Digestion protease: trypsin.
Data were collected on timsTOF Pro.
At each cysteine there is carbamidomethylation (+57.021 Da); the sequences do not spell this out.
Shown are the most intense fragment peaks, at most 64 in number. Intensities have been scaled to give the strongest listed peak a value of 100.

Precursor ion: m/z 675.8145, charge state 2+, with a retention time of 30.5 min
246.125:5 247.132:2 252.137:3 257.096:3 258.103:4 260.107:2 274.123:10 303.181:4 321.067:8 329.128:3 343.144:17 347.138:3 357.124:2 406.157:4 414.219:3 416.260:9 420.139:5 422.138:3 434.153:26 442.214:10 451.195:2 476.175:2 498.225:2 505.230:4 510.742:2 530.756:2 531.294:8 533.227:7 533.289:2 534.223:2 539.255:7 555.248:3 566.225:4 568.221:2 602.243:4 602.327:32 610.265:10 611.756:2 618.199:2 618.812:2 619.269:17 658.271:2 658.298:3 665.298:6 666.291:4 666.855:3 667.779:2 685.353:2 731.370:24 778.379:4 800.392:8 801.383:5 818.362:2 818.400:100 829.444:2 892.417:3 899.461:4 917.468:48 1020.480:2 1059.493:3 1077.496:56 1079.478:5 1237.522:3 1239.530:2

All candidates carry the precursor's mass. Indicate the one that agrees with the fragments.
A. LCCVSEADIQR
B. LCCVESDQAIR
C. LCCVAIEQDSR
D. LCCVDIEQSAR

LCCVSEADIQR, candidate A. Ion matches (b and y): 14 for A, 10 for B, 10 for C and 9 for D.

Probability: 0.99
Peak annotations:
a2: 246.13
int(CV): 260.11
b2: 274.12
y2: 303.18
int(CC): 321.07
int(CVS-H2O): 329.13
int(CVS): 347.14
a3: 406.16
y3: 416.26
int(CCV): 420.14
b3: 434.15
a4: 505.23
y4: 531.29
b4: 533.23
y9 2+: 539.26
b5-H2O: 602.24
y5: 602.33
y10-H2O 2+: 610.27
y10 2+: 619.27
y6: 731.37
y7-H2O: 800.39
y7-NH3: 801.38
y7: 818.40
y8-H2O: 899.46
y8: 917.47
y9-H2O: 1059.49
y9: 1077.50
y10: 1237.52